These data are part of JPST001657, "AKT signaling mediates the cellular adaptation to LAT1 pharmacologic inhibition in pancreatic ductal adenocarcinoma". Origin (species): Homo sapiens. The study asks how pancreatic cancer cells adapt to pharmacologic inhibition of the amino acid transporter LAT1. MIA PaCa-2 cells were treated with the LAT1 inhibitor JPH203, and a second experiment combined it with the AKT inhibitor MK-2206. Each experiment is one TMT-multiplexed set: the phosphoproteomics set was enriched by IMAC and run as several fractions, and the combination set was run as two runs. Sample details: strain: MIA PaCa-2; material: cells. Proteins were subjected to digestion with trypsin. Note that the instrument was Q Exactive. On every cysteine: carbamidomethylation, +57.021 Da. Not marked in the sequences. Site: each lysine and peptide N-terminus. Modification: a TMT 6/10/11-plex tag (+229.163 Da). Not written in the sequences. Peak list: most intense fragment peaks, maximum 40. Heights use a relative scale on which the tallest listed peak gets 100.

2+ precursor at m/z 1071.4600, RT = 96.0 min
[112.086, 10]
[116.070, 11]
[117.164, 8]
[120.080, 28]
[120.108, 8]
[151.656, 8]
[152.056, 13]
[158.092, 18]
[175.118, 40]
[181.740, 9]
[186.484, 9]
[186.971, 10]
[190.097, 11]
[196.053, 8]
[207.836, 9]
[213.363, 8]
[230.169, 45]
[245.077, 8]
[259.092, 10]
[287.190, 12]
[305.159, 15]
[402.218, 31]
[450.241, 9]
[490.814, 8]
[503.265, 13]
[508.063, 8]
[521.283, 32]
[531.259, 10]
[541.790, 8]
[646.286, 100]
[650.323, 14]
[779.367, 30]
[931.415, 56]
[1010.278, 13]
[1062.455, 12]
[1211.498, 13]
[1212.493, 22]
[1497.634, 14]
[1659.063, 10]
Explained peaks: 112.086 -> imm. R-NH3 | 120.080 -> imm. F | 158.092 -> y1-NH3 | 175.118 -> y1 | 230.169 -> intact tag | 245.077 -> internal DE | 259.092 -> internal EE | 287.190 -> b1 | 305.159 -> y2-NH3 | 402.218 -> b2 | 450.241 -> y3 | 503.265 -> a3 | 521.283 -> y4 | 531.259 -> b3 | 646.286 -> b4 | 650.323 -> y5 | 779.367 -> y6 | 931.415 -> b7 | 1062.455 -> b8 | 1211.498 -> y10
What it could be: {"GDEDLGDMGEDEEAQFR": "99%"}
PTMs: only the fixed ones | Elemental formula: C84[13C]4H133N22[15N]O37S | Monoisotopic mass: 2140.9058 Da | Backbone bonds with an ion: 11 of 16 | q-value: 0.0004 | From protein: EF-hand calcium-binding domain-containing protein 4B (CRACR2A, Q9BSW2) | Protein positions: 145-161 | Protein's organism: Homo sapiens | Precursor neutral mass: 2140.905 Da | Residues whose order the peaks leave open: L5-D7, G9-D11, Q15-F16